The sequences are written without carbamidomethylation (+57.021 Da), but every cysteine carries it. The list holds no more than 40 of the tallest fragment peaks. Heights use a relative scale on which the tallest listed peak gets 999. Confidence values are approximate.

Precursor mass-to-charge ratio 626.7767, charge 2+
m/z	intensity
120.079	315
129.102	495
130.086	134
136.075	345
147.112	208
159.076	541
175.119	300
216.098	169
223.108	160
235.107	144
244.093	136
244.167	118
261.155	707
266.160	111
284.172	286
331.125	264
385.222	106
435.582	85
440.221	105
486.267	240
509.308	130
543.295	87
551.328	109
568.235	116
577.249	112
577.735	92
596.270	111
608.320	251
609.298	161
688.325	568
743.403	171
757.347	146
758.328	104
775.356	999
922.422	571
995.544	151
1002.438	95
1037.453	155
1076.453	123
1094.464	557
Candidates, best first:
1. SAGDFSSDTTHK (0.99)
Modifications: none
Molecular formula: C51H77N15O22
Calculated monoisotopic mass: 1251.5368 Da
Mass error: +1.7 ppm
Explained intensity: 65%
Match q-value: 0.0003
Protein match: Protein FAM154B (g.17427, A0A1B6FNK7)
Protein positions: 87-98
Residues whose order the peaks leave open: S1-A2, S7-D8
Labelled peaks:
  775.356 y7
  922.422 y8
  688.325 y6
  1094.464 y10
  159.076 b2
  129.102 y1-H2O
  120.079 immonium F
  284.172 y2
  331.125 b4
  486.267 y4
  147.112 y1
  216.098 b3
  1037.453 y9
  757.347 y7-H2O
  235.107 internal FS
  244.093 internal AGD
  130.086 y1-NH3
  1076.453 y10-H2O
  266.160 y2-H2O
  385.222 y3
  758.328 y7-NH3

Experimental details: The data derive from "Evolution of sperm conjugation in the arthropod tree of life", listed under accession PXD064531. The sample: organism: Cuerna striata; material: spermatostyles (pooled from several males); extract: SDS-PAGE gel slice, in-gel tryptic digest; fraction: gel slice 4. Proteins were cut into peptides with trypsin. The mass spectrometer was Orbitrap Fusion Lumos.